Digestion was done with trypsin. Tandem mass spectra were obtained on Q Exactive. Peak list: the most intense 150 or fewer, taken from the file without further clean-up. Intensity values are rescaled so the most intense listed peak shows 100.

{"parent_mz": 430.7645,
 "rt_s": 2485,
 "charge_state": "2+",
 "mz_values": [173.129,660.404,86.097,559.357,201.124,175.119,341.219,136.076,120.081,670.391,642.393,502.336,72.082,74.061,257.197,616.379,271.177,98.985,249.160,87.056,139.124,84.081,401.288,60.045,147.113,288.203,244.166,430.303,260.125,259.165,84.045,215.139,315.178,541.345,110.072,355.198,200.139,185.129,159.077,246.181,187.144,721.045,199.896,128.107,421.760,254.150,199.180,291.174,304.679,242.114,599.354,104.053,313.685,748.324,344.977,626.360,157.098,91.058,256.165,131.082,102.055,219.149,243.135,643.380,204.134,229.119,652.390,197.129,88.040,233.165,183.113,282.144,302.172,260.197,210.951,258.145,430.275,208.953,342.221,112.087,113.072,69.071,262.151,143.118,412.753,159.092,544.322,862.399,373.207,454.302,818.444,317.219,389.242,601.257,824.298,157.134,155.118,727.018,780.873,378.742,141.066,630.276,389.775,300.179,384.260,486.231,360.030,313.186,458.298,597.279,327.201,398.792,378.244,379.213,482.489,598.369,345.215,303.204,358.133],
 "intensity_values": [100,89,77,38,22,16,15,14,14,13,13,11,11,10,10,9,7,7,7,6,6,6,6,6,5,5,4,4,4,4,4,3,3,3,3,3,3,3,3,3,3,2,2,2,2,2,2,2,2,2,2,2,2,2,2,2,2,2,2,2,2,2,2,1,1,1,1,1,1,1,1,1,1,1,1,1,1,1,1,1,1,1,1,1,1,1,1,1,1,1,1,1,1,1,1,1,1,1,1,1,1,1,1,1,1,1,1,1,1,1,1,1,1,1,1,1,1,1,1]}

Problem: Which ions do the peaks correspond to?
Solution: 175.119 (y1 +R) | 288.203 (y2 +L) | 401.288 (y3 +L) | 502.336 (y4 +T) | 559.357 (y5 +G) | 660.404 (y6 +T) | 201.124 (b2 +SL) | 302.172 (b3 +T) | 271.177 (y2-NH3) | 384.260 (y3-NH3) | 541.345 (y5-H2O) | 642.393 (y6-H2O) | 643.380 (y6-NH3) | 378.244 (y7-H2O++) | 183.113 (b2-H2O) | 60.045 (a1) | 173.129 (a2) | 421.760 (precursor-H2O++) | 131.082 (internal TG-CO) | 141.066 (internal TG-H2O) | 159.077 (internal TG) | 187.144 (internal LT-CO) | 197.129 (internal LT-H2O) | 215.139 (internal LT) | 242.114 (internal TGT-H2O) | 260.125 (internal TGT) | 373.207 (internal LTGT) | 74.061 (imm(T)) | 86.097 (imm(L/I)) | 112.087 (imm(R-NH3))

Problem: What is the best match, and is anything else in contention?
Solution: SLTGTLLR [99%]

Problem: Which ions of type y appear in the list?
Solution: y1, y2, y3, y4, y5 and y6.

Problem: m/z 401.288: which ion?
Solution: m/z 401.288 is assigned as y3, that is, the last 3 residues (LLR), charge 1+.

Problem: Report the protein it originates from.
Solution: tRNA pseudouridine synthase A (truA, A0AAE6IVE2, Treponema phagedenis), residues 207 to 214.